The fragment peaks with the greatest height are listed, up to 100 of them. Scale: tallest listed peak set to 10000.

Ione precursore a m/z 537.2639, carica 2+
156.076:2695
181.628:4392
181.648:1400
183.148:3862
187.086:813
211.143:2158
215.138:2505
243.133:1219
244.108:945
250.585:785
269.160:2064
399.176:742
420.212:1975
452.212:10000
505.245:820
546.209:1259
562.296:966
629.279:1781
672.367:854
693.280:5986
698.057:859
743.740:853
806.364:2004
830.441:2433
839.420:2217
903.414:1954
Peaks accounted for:
452.212  y7 2+
693.280  y5
183.148  internal IP-CO
156.076  y1
839.420  y7-CH4SO
211.143  internal IP
806.364  y6
420.212  y7-CH4SO 2+
903.414  y7
629.279  y5-CH4SO
546.209  y4
244.108  internal WG
505.245  internal PLFM[Oxidation]
399.176  y3
Proposed peptide: GIPLFM[Oxidation]WGH - 99%
Mods: oxidation on M6
Calculated mass: 1072.5164 Da
Precursor error: -3.0 ppm
Matched intensity: 67%
Cleavages seen: 6 of 8
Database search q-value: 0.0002
Protein's organism: Saccharomyces cerevisiae
Residues the ladder does not order: G1-I2, W7-G8

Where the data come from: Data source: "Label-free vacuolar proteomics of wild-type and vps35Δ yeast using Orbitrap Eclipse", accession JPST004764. organism=Saccharomyces cerevisiae. Vacuole isolation from stationary-phase cells; digestion with the Preomics iST kit; label-free DDA on an Orbitrap Eclipse with FAIMS (-45/-65 V); Proteome Discoverer search against UniProt yeast, 1% FDR. Recorded for this sample: strain: BY4741; material: isolated vacuoles; genotype: wild type; time: stationary phase. enzyme=trypsin. Fragmentation was carried out by HCD, with Orbitrap Eclipse as the instrument.